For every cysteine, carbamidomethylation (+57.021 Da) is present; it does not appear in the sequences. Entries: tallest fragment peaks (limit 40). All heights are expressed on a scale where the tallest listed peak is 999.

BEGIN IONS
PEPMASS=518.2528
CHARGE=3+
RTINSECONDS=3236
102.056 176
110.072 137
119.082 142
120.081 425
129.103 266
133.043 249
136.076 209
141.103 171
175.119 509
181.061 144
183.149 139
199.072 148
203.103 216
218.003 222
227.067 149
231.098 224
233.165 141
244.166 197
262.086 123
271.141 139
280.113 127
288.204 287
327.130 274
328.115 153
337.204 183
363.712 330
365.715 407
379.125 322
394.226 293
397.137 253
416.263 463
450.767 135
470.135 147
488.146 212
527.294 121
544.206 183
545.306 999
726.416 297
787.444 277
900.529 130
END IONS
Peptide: EDTCFLK[+114.0429]EQLR - near certain
Formula: C65H105N19O23S
Theoretical neutral mass: 1551.7351 Da
Matched intensity: 48%
Protein: Tax1-binding protein 1 (TAX1BP1, Q86VP1)
Organism: Homo sapiens
Measured neutral mass: 1551.737 Da
Fragment assignments: a1 at 102.06, immonium F at 120.08, immonium C(cam) at 133.04, y1 at 175.12, b2-H2O at 227.07, TC internal at 262.09, y2 at 288.20, b3-H2O at 328.12, y5++ at 394.23, y3 at 416.26, y6++ at 450.77, b4-H2O at 488.15, y4-H2O at 527.29, y4 at 545.31, y5 at 787.44, y6 at 900.53

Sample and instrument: The sample derives from Homo sapiens. Conditions of this sample: strain: U2OS; material: cells; treatment: MG132 (proteasome inhibitor); dose: 10 µM; time: 4 h; medium: DMEM with 10% fetal bovine serum; extract: diGly (K-ε-GG) antibody enrichment; fraction: pool P2. The proteins were cleaved with trypsin. MS instrument: Q Exactive | fragmentation: HCD.